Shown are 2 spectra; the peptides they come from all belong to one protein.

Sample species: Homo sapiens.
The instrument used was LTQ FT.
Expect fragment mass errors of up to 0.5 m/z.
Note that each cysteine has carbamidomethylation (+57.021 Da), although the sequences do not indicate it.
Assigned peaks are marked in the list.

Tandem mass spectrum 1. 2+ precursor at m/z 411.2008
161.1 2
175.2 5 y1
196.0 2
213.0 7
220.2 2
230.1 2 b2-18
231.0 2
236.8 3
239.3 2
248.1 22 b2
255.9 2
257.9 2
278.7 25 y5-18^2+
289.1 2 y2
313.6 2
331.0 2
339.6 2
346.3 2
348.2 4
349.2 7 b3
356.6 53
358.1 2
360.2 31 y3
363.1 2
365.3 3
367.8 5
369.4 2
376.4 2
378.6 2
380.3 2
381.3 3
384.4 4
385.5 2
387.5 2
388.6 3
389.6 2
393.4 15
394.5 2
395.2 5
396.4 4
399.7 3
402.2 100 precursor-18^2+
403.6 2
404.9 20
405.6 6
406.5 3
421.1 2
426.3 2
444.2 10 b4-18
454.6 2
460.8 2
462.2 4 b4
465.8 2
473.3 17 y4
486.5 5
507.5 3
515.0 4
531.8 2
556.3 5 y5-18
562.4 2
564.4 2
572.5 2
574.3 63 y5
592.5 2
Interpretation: SCTIANR
Match probability: 99%

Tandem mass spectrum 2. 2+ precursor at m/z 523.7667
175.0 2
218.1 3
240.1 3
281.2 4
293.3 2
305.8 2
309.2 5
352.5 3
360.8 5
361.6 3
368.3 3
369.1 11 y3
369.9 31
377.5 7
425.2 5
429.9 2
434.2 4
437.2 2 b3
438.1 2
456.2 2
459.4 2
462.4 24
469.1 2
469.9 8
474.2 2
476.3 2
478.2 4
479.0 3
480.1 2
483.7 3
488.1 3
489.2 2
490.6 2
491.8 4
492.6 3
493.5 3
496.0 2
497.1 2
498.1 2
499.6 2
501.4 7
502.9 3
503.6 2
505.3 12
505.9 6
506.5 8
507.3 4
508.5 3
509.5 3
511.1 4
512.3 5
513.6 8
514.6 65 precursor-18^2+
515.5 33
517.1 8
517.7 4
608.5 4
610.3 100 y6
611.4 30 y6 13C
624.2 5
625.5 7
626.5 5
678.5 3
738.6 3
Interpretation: YEK(+15.99)PGSPPR
Match probability: 98%

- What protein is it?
  Fibronectin (FN1, P02751).